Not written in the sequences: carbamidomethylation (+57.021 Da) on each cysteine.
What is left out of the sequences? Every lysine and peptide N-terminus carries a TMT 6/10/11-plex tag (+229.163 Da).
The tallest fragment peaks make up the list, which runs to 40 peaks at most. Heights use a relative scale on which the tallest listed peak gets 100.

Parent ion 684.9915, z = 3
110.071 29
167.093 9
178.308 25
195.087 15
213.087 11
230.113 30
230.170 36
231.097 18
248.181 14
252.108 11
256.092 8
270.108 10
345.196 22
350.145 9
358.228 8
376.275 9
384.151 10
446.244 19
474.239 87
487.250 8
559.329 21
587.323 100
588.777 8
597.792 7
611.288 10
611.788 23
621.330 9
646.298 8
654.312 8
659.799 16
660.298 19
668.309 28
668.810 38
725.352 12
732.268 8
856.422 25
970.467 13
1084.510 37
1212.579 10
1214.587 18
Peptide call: DEIPGDNNHNLYGHQT
Posterior probability: 99%
Modified residues: only the fixed ones | Calculated mass: 2051.9500 Da | Matched intensity: 75% | Cleavages seen: 8 of 15 | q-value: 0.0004 | Measured neutral mass: 2051.953 Da | Residues the ladder does not order: P4-D6, L11-T16
What each peak is:
mz,ion
110.071,immonium H
167.093,internal-GH-CO
195.087,internal-GH
230.113,y2-H2O+
230.170,intact tag
231.097,y2-NH3+
252.108,internal-NH
270.108,internal-PGD
345.196,b1+
384.151,internal-PGDN
446.244,a2+
474.239,b2+
559.329,a3+
587.323,b3+
611.288,b9++
659.799,b10-NH3++
660.298,b10-NH3++ isotope
668.309,b10++
668.810,b10++ isotope
856.422,b6+
970.467,b7+
1084.510,b8+

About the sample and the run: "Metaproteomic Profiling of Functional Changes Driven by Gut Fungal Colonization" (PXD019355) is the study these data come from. The biological source of the sample is Mus musculus. enzyme=trypsin. Recorded with HCD fragmentation (instrument: Orbitrap Fusion Lumos).